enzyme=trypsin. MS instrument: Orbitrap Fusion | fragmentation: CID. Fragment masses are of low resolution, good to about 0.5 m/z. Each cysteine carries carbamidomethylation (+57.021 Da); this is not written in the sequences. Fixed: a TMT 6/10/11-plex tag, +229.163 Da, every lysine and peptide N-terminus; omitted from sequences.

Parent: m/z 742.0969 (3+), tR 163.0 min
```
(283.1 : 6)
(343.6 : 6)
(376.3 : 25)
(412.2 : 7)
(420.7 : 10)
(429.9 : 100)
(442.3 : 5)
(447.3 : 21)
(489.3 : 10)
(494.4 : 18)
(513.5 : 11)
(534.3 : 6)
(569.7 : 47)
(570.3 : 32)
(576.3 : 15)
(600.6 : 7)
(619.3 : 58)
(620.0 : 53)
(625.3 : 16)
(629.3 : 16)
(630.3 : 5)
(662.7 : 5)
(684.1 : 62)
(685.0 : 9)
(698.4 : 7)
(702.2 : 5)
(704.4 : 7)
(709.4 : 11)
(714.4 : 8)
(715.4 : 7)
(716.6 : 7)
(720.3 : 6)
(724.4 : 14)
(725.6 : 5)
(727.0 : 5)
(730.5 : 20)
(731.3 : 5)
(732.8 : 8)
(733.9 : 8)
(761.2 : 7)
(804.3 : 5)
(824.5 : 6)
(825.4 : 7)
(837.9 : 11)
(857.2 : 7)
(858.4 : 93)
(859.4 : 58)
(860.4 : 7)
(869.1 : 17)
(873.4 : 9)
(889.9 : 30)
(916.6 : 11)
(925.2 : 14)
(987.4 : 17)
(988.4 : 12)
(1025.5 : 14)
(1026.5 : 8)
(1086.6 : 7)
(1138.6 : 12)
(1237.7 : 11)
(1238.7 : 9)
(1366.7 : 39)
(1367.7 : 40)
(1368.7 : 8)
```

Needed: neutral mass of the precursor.
2223.269 Da, i.e. (m/z − 1.00728) × 3.

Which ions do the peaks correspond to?
| m/z | ion |
|---|---|
| 376.3 | y1 |
| 429.9 | y6^2+ |
| 447.3 | y2 |
| 494.4 | y7^2+ |
| 569.7 | b8^2+ |
| 576.3 | y3 |
| 619.3 | b9^2+ |
| 629.3 | b4 |
| 630.3 | b4 isotope |
| 684.1 | b10^2+ |
| 704.4 | y4 |
| 724.4 | b5-18 |
| 725.6 | b5-18 isotope |
| 732.8 | b11^2+ or y11-18^2+ |
| 825.4 | b13^2+ |
| 858.4 | y6 |
| 859.4 | y6 isotope |
| 889.9 | b14^2+ |
| 925.2 | b15^2+ |
| 987.4 | y7 |
| 988.4 | y7 isotope |
| 1025.5 | b7 |
| 1026.5 | b7 isotope |
| 1086.6 | y8 |
| 1138.6 | b8 |
| 1237.7 | b9 |
| 1238.7 | b9 isotope |
| 1366.7 | b10 |

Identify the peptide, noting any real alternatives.
TLANLPWIVEPGQEAK 99%

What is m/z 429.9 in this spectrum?
The ion y6^2+ accounts for m/z 429.9: the last 6 residues (PGQEAK), charge 2+.

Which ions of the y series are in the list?
y1, y2, y3, y4, y6, y7 and y8.